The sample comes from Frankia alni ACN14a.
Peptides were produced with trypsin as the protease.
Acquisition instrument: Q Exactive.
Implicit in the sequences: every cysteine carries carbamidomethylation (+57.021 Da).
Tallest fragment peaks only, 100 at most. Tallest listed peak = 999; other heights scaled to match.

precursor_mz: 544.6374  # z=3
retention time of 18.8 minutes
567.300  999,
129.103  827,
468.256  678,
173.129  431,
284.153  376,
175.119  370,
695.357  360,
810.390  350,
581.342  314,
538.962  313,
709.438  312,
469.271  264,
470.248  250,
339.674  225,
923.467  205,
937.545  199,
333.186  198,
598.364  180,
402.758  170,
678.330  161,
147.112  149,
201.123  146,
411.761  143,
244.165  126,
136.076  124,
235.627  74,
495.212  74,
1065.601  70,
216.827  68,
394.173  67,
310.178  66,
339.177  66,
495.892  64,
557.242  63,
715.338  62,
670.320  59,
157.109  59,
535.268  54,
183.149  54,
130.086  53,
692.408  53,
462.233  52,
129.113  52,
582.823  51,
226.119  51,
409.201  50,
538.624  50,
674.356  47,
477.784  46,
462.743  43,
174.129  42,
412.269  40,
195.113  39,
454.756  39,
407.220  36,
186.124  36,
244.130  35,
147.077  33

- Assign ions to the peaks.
  y1 175.119
y3 333.186
y4 470.248
y4^2 235.627
y5 567.300
y5^2 284.153
y6 695.357
y7 810.390
y8 923.467
y8^2 462.233
y10^2 582.823
b4 468.256
b5 581.342
b6 709.438
b7^2 411.761
b8 937.545
b8^2 469.271
b9 1065.601
y1-H2O 157.109
y6-NH3 678.330
y6-H2O^2 339.177
y6-NH3^2 339.674
b4-NH3^2 226.119
b6-NH3 692.408
b7-H2O^2 402.758
a1 129.113
prec-H2O^3 538.624
prec-NH3^3 538.962

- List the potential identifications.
  RPVDLKIDQPHSAR (99%)